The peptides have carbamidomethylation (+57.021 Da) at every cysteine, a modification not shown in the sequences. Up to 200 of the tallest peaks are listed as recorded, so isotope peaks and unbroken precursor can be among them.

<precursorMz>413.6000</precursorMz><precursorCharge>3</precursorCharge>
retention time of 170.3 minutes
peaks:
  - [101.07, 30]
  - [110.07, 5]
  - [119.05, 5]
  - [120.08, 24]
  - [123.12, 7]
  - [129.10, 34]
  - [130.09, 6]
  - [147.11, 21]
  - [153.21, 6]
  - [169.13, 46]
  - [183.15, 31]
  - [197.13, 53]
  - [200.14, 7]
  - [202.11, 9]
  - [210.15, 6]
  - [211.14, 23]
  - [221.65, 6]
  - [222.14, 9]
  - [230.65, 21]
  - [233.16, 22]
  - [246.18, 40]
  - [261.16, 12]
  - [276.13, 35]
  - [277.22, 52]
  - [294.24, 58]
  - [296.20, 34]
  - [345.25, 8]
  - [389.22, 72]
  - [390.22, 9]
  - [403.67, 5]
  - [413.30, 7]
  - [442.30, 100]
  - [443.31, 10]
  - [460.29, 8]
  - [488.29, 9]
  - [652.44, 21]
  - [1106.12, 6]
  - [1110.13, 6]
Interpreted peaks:
ion	m/z
imm. Q	101.07
imm. F	120.08
y1-H2O	129.10
y1-NH3	130.09
y1	147.11
internal VP-CO	169.13
internal PI-CO	183.15
internal VP	197.13
internal PI	211.14
y4^2	221.65
a2	233.16
y2	246.18
b2	261.16
internal FQ	276.13
internal VVP	296.20
y3	345.25
b3	389.22
b3 iso1	390.22
y4	442.30
y4 iso1	443.31
a4	460.29
b4	488.29
y6	652.44
Top candidate: IFQVVPIPVVK [99%]
Modified residues: none; Calculated monoisotopic mass: 1237.7798 Da; Mass error: -1.3 ppm; Explained intensity: 76%; Bonds covered: 8 of 10; Protein: Cell migration-inducing and hyaluronan-binding protein (CEMIP, Q8WUJ3); Position in protein: 1347-1357; Taxon: Homo sapiens; Observed mass: 1237.778 Da; Residues the ladder does not order: I1-F2, P6-I7

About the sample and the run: The material is from Homo sapiens. The sample: material: fibroblast cells; treatment: interleukin 1-beta; extract: nuclear protein fraction; method: data-dependent LC-MS/MS, Q Exactive, label-free. The digestion used trypsin. Ion dissociation was performed by HCD.